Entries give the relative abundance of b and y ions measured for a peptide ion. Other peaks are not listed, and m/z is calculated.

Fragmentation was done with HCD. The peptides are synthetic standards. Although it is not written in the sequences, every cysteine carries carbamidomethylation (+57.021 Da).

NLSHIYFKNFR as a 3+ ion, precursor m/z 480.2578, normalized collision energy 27
175.119 2 y1+
228.134 11 b2+
282.666 2 y4++
315.166 1 b3+
322.187 3 y2+
356.200 2 y5++
364.690 1 b6++
436.230 18 y3+
437.732 4 y6++
452.225 2 b4+
494.274 7 y7++
559.293 1 b9++
562.804 22 y8++
564.325 8 y4+
565.309 4 b5+
606.320 100 y9++
662.862 12 y10++
711.394 8 y5+
728.373 2 b6+
874.457 17 y6+
987.541 10 y7+

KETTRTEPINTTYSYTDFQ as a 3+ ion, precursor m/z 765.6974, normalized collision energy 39
147.076 100 y1+
258.145 3 b2+
294.145 28 y2+
359.193 2 b3+
359.198 2 b6++
423.719 4 b7++
472.246 9 b8++
528.788 6 b9++
585.809 7 b10++
616.341 3 b5+
636.333 4 b11++
686.857 6 b12++
717.389 2 b6+
768.389 2 b13++
846.432 15 b7+
943.484 2 b8+
1056.568 8 b9+
1170.611 7 b10+

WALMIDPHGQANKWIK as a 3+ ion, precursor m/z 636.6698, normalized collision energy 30
147.113 9 y1+
258.124 35 b2+
260.197 6 y2+
371.208 13 b3+
446.276 5 y3+
472.769 1 y8++
502.248 3 b4+
541.299 16 y9++
574.371 1 y4+
589.825 100 y10++
615.332 1 b5+
647.339 7 y11++
688.414 1 y5+
703.881 14 y12++
730.359 2 b6+
731.867 1 b13++
759.451 3 y6+
769.401 27 y13++
825.943 50 y14++
861.461 22 y15++
881.448 1 b15++
887.510 1 y7+
944.531 16 y8+
1081.590 3 y9+
1178.643 10 y10+
1293.670 2 y11+
1406.754 1 y12+

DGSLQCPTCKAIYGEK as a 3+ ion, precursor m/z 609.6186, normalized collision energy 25
147.113 2 y1+
173.056 12 b2+
260.088 27 b3+
333.177 3 y3+
373.172 5 b4+
404.732 1 y7++
484.747 2 y8++
496.240 6 y4+
501.230 4 b5+
535.271 3 y9++
583.797 31 y10++
609.324 41 y5+
661.261 1 b6+
663.813 90 y11++
680.361 4 y6+
727.842 100 y12++
784.384 57 y13++
827.900 25 y14++
856.411 7 y15++
1166.587 7 y10+

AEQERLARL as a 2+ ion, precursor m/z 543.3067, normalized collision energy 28
132.102 5 y1+
201.087 24 b2+
288.203 8 y2+
314.716 45 y5++
329.146 7 b3+
359.240 11 y3+
379.238 4 y6++
443.267 100 y7++
458.188 3 b4+
472.324 16 y4+
477.759 64 b8++
507.788 5 y8++
614.289 8 b5+
727.373 6 b6+
798.410 17 b7+

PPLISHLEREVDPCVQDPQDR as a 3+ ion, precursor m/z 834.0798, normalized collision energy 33
175.119 27 y1+
195.113 5 b2+
308.197 9 b3+
421.281 6 b4+
515.257 100 y4+
586.825 4 b10++
693.872 22 b12++
857.411 4 y7+
993.491 4 b17++
1040.479 10 y17++
1114.495 45 y9+
1153.563 5 y19++
1202.090 5 y20++
1229.521 4 y10+
1386.738 5 b12+

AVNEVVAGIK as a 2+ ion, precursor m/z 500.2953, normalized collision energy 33
147.113 10 y1+
171.113 32 b2+
260.197 4 y2+
285.156 9 b3+
317.218 16 y3+
388.255 29 y4+
414.198 7 b4+
415.243 1 y8++
487.324 40 y5+
513.267 3 b5+
586.392 36 y6+
683.372 4 b7+
715.435 26 y7+
829.478 100 y8+
928.546 2 y9+

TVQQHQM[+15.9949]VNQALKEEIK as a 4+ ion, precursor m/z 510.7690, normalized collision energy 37
147.113 100 y1+
201.123 68 b2+
260.197 81 y2+
323.692 4 y5++
329.182 6 b3+
361.683 6 b6++
380.234 7 y6++
389.239 17 y3+
415.753 13 y7++
479.782 6 y8++
518.282 55 y4+
528.612 14 y13+++
536.803 8 y9++
541.756 5 b9++
586.338 6 y10++
613.984 5 y15+++
646.377 54 y5+
659.855 4 y11++
722.358 4 b6+
723.885 5 y12++
759.461 55 y6+
792.414 12 y13++
830.498 53 y7+
958.557 13 y8+
1072.600 16 y9+
1171.668 4 y10+

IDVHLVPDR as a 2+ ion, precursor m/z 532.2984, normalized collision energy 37
175.119 52 y1+
229.118 20 b2+
290.146 2 y2+
328.187 1 b3+
368.709 76 y6++
387.199 46 y3+
418.243 9 y7++
445.243 1 b8++
465.246 22 b4+
475.756 7 y8++
486.267 70 y4+
578.330 8 b5+
599.351 100 y5+
677.398 2 b6+
736.410 25 y6+
835.478 5 y7+
950.505 5 y8+

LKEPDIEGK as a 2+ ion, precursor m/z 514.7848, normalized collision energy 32
147.113 10 y1+
204.134 28 y2+
242.186 44 b2+
292.158 1 b5++
329.674 2 y6++
333.177 18 y3+
371.229 47 b3+
446.261 21 y4+
458.243 37 y8++
468.282 1 b4+
561.288 8 y5+
583.309 3 b5+
658.341 100 y6+
696.393 1 b6+
787.383 53 y7+
825.435 2 b7+
882.457 1 b8+
915.478 7 y8+

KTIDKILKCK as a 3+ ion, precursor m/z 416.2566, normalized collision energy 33
147.113 25 y1+
230.150 6 b2+
274.665 5 y4++
307.143 100 y2+
331.207 7 y5++
395.254 20 y6++
435.238 51 y3+
452.768 19 y7++
458.261 19 b4+
509.310 17 y8++
548.323 83 y4+
550.828 9 b9++
559.834 57 y9++
586.356 18 b5+
661.407 30 y5+
789.502 17 y6+
904.528 48 y7+

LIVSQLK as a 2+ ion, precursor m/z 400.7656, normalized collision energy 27
147.113 4 y1+
227.175 20 b2+
260.197 8 y2+
287.682 1 y5++
326.244 1 b3+
344.224 1 y6++
388.255 2 y3+
475.287 18 y4+
541.334 1 b5+
574.356 100 y5+
687.440 15 y6+

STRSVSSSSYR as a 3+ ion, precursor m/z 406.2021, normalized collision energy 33
173.098 2 b3++
175.119 38 y1+
189.087 5 b2+
213.111 2 y3++
216.614 3 b4++
266.148 2 b5++
309.664 4 b6++
338.182 33 y2+
345.188 22 b3+
425.214 79 y3+
432.220 52 b4+
512.246 100 y4+
514.760 9 y9++
531.289 46 b5+
565.283 14 y10++
599.278 72 y5+
618.321 22 b6+
686.310 46 y6+
705.353 9 b7+
792.385 2 b8+